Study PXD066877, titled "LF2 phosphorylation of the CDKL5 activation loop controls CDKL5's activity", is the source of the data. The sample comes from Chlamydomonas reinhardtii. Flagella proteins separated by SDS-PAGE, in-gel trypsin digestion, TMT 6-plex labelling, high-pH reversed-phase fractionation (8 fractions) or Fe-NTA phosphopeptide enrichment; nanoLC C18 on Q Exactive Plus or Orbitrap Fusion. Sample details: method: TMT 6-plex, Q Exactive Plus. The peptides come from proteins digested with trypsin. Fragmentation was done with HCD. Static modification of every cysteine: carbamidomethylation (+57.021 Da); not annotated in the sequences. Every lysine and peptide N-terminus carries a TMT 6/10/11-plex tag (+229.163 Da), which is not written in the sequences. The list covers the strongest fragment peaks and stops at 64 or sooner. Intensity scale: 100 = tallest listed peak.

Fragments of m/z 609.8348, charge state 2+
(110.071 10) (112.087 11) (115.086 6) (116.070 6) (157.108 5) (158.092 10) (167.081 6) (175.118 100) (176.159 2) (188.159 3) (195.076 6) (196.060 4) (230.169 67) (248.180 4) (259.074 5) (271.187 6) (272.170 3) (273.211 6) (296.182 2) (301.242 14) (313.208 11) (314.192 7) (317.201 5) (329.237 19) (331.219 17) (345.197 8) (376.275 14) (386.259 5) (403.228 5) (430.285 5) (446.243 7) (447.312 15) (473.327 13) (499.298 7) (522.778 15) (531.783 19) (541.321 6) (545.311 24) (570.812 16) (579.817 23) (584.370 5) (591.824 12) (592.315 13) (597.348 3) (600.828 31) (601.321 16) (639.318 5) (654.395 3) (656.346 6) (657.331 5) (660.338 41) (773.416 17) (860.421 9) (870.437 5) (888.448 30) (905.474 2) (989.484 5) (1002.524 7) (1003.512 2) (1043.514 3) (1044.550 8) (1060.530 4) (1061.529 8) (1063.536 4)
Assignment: VTDDLDRR
Probability correct: 0.99
Chemical formula: C47[13C]4H88N15[15N]O18
Precursor error: -1.4 ppm
Intensity explained: 63%
Cleavages seen: 7 of 7
From protein: AAA+ ATPase domain-containing protein (CHLRE_14g627576v5, A0A2K3CYE9)
Protein positions: 3796-3803
Fragment annotation:
(110.071 10)(unknown) (112.087 11)(imm R-NH3) (115.086 6)(unknown) (116.070 6)(unknown) (157.108 5)(y1-H2O) (158.092 10)(y1-NH3) (167.081 6)(unknown) (175.118 100)(y1) (176.159 2)(unknown) (188.159 3)(unknown) (195.076 6)(unknown) (196.060 4)(unknown) (230.169 67)(tag ion) (248.180 4)(unknown) (259.074 5)(unknown) (271.187 6)(unknown) (272.170 3)(unknown) (273.211 6)(unknown) (296.182 2)(unknown) (301.242 14)(a1) (313.208 11)(y2-H2O) (314.192 7)(y2-NH3) (317.201 5)(unknown) (329.237 19)(b1) (331.219 17)(y2) (345.197 8)(unknown) (376.275 14)(unknown) (386.259 5)(unknown) (403.228 5)(unknown) (430.285 5)(b2) (446.243 7)(y3) (447.312 15)(unknown) (473.327 13)(unknown) (499.298 7)(unknown) (522.778 15)(b7++) (531.783 19)(unknown) (541.321 6)(y4-H2O) (545.311 24)(b3) (570.812 16)(unknown) (579.817 23)(unknown) (584.370 5)(unknown) (591.824 12)(unknown) (592.315 13)(unknown) (597.348 3)(unknown) (600.828 31)(prec-H2O++) (601.321 16)(prec-NH3++) (639.318 5)(unknown) (654.395 3)(unknown) (656.346 6)(y5-H2O) (657.331 5)(y5-NH3) (660.338 41)(b4) (773.416 17)(b5) (860.421 9)(unknown) (870.437 5)(b6-H2O) (888.448 30)(b6) (905.474 2)(unknown) (989.484 5)(unknown) (1002.524 7)(unknown) (1003.512 2)(unknown) (1043.514 3)(unknown) (1044.550 8)(b7) (1060.530 4)(unknown) (1061.529 8)(unknown) (1063.536 4)(unknown)